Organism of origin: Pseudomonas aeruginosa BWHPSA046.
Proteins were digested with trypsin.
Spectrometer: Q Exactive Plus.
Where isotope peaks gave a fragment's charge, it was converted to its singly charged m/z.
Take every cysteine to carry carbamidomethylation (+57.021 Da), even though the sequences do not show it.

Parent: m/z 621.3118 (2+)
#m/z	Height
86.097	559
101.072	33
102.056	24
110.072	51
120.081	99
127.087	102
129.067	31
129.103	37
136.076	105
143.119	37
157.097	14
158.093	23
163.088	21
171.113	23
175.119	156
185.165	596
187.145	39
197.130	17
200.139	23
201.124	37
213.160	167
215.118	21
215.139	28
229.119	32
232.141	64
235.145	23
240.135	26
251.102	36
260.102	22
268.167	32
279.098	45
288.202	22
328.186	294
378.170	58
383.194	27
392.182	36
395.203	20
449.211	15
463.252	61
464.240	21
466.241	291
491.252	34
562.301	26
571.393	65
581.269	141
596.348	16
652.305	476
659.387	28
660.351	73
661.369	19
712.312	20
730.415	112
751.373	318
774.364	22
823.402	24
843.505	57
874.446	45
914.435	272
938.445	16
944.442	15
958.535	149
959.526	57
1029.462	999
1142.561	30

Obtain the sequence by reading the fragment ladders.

The precursor's neutral mass is 1240.609 Da, given m/z 621.3118 and charge 2+.

Start at 19.018 (water plus a proton) and follow the y series from the C-terminus:
y1 175.119: +156.101 = R
y2 232.141: +57.022 = G
y3 395.203: +163.062 = Y
y4 466.241: +71.038 = A
y5 581.269: +115.028 = D
y6 652.305: +71.036 = A
y7 751.373: +99.068 = V
y8 914.435: +163.062 = Y
y9 1029.462: +115.027 = D
MH+ exceeds the last y ion by 212.15, corresponding to tentatively L/I + V, order unknown

Stepping through the b ions from the N-terminus, beginning from a proton (1.007):
b2 213.160: +212.153 = tentatively L/I + V, order unknown
b3 328.186: +115.026 = D
b4 491.252: +163.066 = Y

These singly charged ions give only part of the sequence: <212.153>DYVADAYGR.

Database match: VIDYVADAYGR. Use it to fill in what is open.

212.153 = VI (calculated 212.152)
Whole peptide: calculated 1240.609 Da, measured 1240.609.

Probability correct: 99%
Peaks accounted for: 86.097 is Imm-L/I, 136.076 is Imm-Y, 143.119 is int(VA-CO), 158.093 is y1-NH3, 171.113 is int(VA), 175.119 is y1, 185.165 is a2, 201.124 is int(ID-CO), 213.160 is b2, 229.119 is int(ID), 232.141 is y2, 251.102 is int(DY-CO), 279.098 is int(DY), 328.186 is b3, 392.182 is int(IDY), 395.203 is y3, 449.211 is y4-NH3, 463.252 is a4, 466.241 is y4, 491.252 is b4, 581.269 is y5, 652.305 is y6, 751.373 is y7, 914.435 is y8, 1029.462 is y9